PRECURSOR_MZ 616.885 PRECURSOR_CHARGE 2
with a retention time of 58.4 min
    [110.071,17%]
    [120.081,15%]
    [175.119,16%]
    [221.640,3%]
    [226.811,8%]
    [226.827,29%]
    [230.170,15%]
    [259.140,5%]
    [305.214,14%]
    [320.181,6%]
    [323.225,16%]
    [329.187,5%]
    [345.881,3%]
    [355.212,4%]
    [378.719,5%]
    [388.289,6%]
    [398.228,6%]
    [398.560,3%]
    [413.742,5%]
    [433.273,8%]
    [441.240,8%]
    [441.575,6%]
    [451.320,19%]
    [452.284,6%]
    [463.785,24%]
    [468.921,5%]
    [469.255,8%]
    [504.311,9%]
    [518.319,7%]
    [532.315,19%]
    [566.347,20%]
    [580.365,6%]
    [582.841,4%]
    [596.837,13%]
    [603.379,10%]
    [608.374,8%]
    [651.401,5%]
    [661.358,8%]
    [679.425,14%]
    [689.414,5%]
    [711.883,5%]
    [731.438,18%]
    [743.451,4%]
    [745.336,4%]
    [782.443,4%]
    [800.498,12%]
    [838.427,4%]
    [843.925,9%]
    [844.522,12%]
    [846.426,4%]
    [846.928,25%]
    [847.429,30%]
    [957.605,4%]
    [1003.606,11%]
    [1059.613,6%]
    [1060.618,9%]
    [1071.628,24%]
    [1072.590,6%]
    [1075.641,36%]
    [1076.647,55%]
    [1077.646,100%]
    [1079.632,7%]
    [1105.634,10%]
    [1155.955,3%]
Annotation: 175.119 (y1 +R) | 800.498 (y7) | 433.273 (b1 +[TMTpro]-Q) | 504.311 (b2 +A) | 603.379 (b3 +V) | 731.438 (b4 +Q) | 844.522 (b5 +L) | 957.605 (b6 +L) | 259.140 (y2-NH3) | 608.374 (p-NH3(2+)) | 305.214 (intact tag)
Possible identities:
#1 [TMTpro]-QAVQLLTR (90%)
Theoretical neutral mass: 1231.7573 Da
Matched intensity: 14%
Bonds covered: 7 of 7
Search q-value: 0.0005

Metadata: The proteins underwent trypsin digestion. Acquisition was done on Orbitrap Fusion Lumos.